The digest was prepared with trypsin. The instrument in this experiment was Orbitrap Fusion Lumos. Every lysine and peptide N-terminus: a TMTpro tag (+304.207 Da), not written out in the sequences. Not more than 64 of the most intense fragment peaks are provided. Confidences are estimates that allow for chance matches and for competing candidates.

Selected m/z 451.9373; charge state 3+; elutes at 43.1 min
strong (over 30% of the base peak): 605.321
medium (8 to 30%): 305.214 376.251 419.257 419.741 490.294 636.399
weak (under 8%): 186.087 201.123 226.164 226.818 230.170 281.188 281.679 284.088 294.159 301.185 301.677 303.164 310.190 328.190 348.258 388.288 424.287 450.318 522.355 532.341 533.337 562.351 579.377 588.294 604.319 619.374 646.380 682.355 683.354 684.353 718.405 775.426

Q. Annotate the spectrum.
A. 186.087 int GQ | 226.164 y1++ | 281.679 y2-NH3++ | 305.214 tag ion | 310.190 y3-NH3++ | 348.258 a1 | 376.251 b1 | 490.294 b2 | 562.351 y2-NH3 | 579.377 y2 | 588.294 b3-NH3 | 605.321 b3 | 619.374 y3-NH3 | 636.399 y3 | 718.405 b4 | 775.426 b5

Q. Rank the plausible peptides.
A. ANDLGQK
P(correct): 0.99
Other possibilities: none

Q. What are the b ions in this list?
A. b1, b2, b3, b4 and b5.